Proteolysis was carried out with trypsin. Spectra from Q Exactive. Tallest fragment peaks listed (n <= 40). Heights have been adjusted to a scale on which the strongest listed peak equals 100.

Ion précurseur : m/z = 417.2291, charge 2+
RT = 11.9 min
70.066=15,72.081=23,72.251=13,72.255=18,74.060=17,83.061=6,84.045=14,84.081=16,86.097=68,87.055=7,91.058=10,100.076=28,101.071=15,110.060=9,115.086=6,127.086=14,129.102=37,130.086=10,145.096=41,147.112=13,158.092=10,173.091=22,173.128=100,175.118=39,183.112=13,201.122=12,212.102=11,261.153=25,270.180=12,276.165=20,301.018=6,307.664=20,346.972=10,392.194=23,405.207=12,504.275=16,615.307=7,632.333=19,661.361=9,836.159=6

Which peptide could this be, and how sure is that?
* ATGVIMNK (0.85)

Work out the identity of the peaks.
imm(V) at 72.081 | imm(T) at 74.060 | imm(K-NH3) at 84.081 | imm(L/I) at 86.097 | imm(N) at 87.055 | y1-H2O at 129.102 | y1-NH3 at 130.086 | a2 at 145.096 | y1 at 147.112 | b2 at 173.091 | b3-H2O at 212.102 | y2 at 261.153 | int(GVI) at 270.180 | y3 at 392.194 | y6 at 661.361

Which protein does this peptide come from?
Glutamyl-tRNA reductase (hemA, A0A0K2GC53), residues 134 to 141.